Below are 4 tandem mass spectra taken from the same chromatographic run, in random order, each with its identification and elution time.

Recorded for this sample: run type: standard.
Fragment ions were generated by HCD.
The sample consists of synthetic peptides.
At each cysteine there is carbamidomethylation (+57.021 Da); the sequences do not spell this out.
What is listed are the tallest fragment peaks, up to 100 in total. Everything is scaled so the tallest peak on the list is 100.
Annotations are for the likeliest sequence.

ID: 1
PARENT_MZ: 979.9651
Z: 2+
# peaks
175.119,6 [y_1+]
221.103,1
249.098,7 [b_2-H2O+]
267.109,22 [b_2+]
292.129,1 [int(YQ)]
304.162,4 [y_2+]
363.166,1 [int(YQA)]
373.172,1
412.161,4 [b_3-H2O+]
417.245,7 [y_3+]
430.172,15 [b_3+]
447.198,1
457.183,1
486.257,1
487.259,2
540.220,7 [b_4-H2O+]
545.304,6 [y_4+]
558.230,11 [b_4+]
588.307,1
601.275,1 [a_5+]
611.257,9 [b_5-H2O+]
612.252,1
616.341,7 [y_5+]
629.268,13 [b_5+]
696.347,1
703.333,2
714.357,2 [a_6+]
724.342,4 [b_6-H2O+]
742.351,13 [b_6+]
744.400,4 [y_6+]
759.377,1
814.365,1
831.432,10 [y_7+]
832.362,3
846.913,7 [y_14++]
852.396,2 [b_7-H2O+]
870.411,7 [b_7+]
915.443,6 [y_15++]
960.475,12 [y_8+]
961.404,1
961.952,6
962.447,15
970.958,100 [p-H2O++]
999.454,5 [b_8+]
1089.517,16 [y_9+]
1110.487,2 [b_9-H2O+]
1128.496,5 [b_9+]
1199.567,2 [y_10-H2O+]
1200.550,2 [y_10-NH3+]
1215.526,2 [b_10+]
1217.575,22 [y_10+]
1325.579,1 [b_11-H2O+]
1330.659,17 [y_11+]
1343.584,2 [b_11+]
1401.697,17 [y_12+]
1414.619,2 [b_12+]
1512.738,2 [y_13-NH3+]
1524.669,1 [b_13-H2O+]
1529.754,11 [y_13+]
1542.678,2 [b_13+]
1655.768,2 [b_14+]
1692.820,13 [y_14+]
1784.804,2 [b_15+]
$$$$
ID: EHYQALQEESQAQLER
ID confidence: 0.99
tR = 26.1 min

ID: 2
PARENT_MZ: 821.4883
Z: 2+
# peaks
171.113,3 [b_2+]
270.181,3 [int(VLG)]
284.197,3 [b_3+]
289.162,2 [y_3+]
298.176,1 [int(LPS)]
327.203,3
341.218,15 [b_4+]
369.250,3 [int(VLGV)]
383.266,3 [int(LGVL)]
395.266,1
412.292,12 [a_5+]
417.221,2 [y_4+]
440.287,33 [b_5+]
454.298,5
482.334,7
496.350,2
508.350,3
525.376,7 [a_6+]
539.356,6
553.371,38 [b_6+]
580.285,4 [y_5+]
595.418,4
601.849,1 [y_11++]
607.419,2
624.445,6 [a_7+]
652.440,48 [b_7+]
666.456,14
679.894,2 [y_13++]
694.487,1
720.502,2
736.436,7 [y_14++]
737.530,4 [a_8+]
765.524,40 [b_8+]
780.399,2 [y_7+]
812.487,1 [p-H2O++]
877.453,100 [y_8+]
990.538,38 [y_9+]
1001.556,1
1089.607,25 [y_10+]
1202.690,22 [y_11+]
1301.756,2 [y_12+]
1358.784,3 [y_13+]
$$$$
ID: AVLGVLVLPSLYQGGR
ID confidence: 0.99
tR = 55.8 min

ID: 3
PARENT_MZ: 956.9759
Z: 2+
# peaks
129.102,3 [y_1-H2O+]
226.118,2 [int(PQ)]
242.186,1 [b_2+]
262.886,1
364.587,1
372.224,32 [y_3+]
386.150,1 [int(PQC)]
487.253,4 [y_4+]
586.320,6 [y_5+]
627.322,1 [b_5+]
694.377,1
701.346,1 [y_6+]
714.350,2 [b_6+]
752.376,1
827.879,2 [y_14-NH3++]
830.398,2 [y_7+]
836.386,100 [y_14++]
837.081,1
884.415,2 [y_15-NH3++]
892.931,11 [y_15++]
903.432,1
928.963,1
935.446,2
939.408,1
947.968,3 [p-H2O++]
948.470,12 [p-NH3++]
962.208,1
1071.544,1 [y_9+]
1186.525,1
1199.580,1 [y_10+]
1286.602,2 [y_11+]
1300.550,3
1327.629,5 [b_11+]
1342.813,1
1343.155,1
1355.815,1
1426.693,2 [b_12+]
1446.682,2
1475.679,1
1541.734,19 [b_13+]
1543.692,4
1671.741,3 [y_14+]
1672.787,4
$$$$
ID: KIPQCSQLQEDVDPQK
ID confidence: 0.99
tR = 26.7 min

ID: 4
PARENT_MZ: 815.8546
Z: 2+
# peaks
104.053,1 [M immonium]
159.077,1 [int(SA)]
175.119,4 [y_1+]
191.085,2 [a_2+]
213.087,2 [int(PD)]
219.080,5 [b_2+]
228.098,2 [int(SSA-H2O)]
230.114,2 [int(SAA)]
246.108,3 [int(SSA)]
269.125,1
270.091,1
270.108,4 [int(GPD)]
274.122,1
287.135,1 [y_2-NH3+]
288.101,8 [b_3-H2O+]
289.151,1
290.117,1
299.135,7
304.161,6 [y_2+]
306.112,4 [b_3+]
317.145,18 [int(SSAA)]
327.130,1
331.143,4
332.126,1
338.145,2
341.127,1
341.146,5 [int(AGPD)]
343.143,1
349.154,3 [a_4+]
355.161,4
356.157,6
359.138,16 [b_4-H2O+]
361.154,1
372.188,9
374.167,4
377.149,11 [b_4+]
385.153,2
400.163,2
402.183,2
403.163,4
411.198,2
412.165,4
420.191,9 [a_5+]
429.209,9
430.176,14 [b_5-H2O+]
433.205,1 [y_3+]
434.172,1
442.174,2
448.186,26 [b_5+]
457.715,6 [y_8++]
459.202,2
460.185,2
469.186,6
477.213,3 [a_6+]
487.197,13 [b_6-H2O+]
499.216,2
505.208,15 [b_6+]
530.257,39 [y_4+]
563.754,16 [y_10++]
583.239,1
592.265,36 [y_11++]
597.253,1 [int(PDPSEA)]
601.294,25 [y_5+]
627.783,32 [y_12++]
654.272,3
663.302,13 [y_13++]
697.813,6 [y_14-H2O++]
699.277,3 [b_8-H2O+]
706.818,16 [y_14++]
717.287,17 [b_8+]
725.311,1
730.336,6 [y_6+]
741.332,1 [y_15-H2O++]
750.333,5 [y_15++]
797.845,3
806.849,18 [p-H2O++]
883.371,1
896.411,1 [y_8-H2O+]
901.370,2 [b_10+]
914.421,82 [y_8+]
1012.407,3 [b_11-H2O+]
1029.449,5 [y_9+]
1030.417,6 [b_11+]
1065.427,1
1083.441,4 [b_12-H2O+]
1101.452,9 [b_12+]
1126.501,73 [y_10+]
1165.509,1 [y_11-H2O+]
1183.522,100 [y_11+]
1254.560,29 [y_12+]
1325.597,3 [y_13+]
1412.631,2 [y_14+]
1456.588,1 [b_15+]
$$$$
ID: MSSAAGPDPSEAPEER
ID confidence: 0.99
tR = 20.3 min